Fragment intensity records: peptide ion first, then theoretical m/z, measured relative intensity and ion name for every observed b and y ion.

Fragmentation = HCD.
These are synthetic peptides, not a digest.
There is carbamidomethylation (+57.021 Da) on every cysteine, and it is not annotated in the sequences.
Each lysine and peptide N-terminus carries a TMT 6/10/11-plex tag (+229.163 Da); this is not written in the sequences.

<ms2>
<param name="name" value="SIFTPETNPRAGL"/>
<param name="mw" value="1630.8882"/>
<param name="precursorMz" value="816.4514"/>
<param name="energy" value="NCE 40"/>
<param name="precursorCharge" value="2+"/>
<mass_to_charge>132.102 189.123 317.202 416.262 430.286 513.314 577.355 627.357 678.402 728.405 904.498 954.500 1005.545 1055.548 1119.588 1202.616</mass_to_charge>
<rel_int>3 4 100 2 51 26 33 6 31 16 7 14 3 3 3 4</rel_int>
<assignment>"y1" "y2" "b1" "y4" "b2" "y5" "b3" "y6" "b4" "y7" "b6" "y9" "b7" "y10" "b8" "y11"</assignment>
</ms2>

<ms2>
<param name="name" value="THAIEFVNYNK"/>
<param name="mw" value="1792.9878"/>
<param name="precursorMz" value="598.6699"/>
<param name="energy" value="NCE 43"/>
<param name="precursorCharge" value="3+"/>
<mass_to_charge>234.642 270.161 326.703 331.218 376.276 391.224 464.758 468.277 490.319 539.314 652.398 653.382 767.425 781.441 866.493 928.509</mass_to_charge>
<rel_int>59 68 32 17 33 72 9 77 46 100 21 24 20 28 3 5</rel_int>
<assignment>"b2 2+" "b3 2+" "b4 2+" "b1" "y1" "b5 2+" "b6 2+" "b2" "y2" "b3" "b4" "y3" "y4" "b5" "y5" "b6"</assignment>
</ms2>

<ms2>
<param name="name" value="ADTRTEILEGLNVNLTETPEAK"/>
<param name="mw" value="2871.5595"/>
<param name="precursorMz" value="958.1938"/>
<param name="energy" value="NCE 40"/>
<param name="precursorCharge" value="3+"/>
<mass_to_charge>301.207 337.208 376.276 387.732 416.234 447.313 452.240 508.782 517.282 565.324 576.355 616.340 629.846 658.356 673.408 714.898 771.920 774.456 807.949 821.454 878.476 903.473 935.018 985.554 1004.546 1016.557 1100.587 1117.630 1129.641 1213.634 1231.673 1258.684 1315.706 1428.790 1542.833 1614.890</mass_to_charge>
<rel_int>5 11 46 3 39 51 14 9 6 8 19 6 23 41 100 21 82 25 5 14 25 21 3 5 20 5 4 8 7 3 8 10 8 3 6 3</rel_int>
<assignment>"b1" "y4 2+" "y1" "y5 2+" "b2" "y2" "b6 2+" "b7 2+" "b3" "b8 2+" "y3" "y9 2+" "b9 2+" "b10 2+" "y4" "b11 2+" "b12 2+" "y5" "y13 2+" "b13 2+" "b14 2+" "b6" "b15 2+" "y16 2+" "y7" "b7" "b18 2+" "y8" "b8" "b20 2+" "y9" "b9" "b10" "b11" "b12" "y13"</assignment>
</ms2>

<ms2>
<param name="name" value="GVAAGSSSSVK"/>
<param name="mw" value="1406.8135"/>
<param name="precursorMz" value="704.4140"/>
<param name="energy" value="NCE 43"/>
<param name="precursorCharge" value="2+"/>
<mass_to_charge>287.192 376.276 386.260 457.297 475.344 528.334 562.376 585.356 649.408 672.388 759.420 823.472 880.494 933.484 1022.568</mass_to_charge>
<rel_int>74 100 93 92 20 48 29 37 21 28 20 26 35 22 38</rel_int>
<assignment>"b1" "y1" "b2" "b3" "y2" "b4" "y3" "b5" "y4" "b6" "b7" "y6" "y7" "b9" "y9"</assignment>
</ms2>

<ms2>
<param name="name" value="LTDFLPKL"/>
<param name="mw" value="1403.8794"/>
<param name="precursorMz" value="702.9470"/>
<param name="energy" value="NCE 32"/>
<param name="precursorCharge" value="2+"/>
<mass_to_charge>343.254 444.302 489.360 559.329 586.413 637.400 699.497 706.397 819.481 846.565 961.592 1062.640</mass_to_charge>
<rel_int>41 14 5 84 100 36 21 35 56 46 10 24</rel_int>
<assignment>"b1" "b2" "y2" "b3" "y3" "b7 2+" "y4" "b4" "b5" "y5" "y6" "y7"</assignment>
</ms2>

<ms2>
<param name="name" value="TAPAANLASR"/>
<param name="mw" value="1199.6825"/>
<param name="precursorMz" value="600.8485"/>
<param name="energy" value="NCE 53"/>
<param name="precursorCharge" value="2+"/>
<mass_to_charge>175.119 262.151 331.218 333.188 402.255 446.272 499.308 560.315 570.345 631.352 641.382 702.389 755.425 799.442 870.479</mass_to_charge>
<rel_int>89 17 95 14 100 12 7 6 63 6 36 4 30 11 5</rel_int>
<assignment>"y1" "y2" "b1" "y3" "b2" "y4" "b3" "y5" "b4" "y6" "b5" "y7" "b6" "y8" "y9"</assignment>
</ms2>

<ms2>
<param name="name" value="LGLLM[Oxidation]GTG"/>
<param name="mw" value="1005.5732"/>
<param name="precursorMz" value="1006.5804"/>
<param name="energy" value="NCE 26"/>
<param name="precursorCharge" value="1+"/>
<mass_to_charge>343.254 381.144 400.276 494.228 513.360 626.444 664.333 773.479 830.501 931.548</mass_to_charge>
<rel_int>31 3 16 4 67 100 6 49 19 40</rel_int>
<assignment>"b1" "y4" "b2" "y5" "b3" "b4" "y7" "b5" "b6" "b7"</assignment>
</ms2>